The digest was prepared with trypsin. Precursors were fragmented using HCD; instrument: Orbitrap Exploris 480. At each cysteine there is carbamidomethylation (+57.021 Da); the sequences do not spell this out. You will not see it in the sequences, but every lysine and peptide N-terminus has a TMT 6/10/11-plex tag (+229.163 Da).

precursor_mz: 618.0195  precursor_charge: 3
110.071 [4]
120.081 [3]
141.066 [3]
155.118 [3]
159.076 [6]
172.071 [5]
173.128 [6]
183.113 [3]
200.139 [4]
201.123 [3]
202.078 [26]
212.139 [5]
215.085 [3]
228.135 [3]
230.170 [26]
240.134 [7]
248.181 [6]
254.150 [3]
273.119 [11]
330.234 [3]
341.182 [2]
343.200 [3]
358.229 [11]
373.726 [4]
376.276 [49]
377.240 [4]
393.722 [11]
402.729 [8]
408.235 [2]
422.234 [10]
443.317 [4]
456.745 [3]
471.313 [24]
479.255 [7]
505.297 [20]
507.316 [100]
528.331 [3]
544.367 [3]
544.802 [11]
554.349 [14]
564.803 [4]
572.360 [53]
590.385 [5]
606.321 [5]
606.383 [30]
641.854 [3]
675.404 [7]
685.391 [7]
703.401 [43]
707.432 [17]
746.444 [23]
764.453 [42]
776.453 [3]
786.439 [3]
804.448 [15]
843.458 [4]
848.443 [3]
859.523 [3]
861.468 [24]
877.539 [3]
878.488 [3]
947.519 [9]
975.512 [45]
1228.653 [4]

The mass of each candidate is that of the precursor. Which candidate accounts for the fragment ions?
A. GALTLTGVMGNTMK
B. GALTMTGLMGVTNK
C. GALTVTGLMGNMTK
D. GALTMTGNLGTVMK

The answer is D, GALTMTGNLGTVMK. Matched b and y ions stand at 5 for A, 8 for B, 4 for C and 13 for D.

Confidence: confident
Ions assigned:
141.066 → TG-H2O internal
159.076 → TG internal
172.071 → GN internal
173.128 → TV-CO internal
183.113 → TV-H2O internal
200.139 → NL-CO internal
201.123 → TV internal
228.135 → NL internal
230.170 → tag ion
273.119 → TGN internal
330.234 → a2
358.229 → b2
373.726 → y5-H2O++
376.276 → y1
443.317 → a3
471.313 → b3
507.316 → y2
544.367 → a4
554.349 → b4-H2O
572.360 → b4
606.383 → y3
675.404 → a5
685.391 → b5-H2O
703.401 → b5
707.432 → y4
746.444 → y5-H2O
764.453 → y5
776.453 → a6
786.439 → b6-H2O
804.448 → b6
843.458 → b7-H2O
859.523 → y6-H2O
861.468 → b7
877.539 → y6
947.519 → a8
975.512 → b8
1228.653 → b11-H2O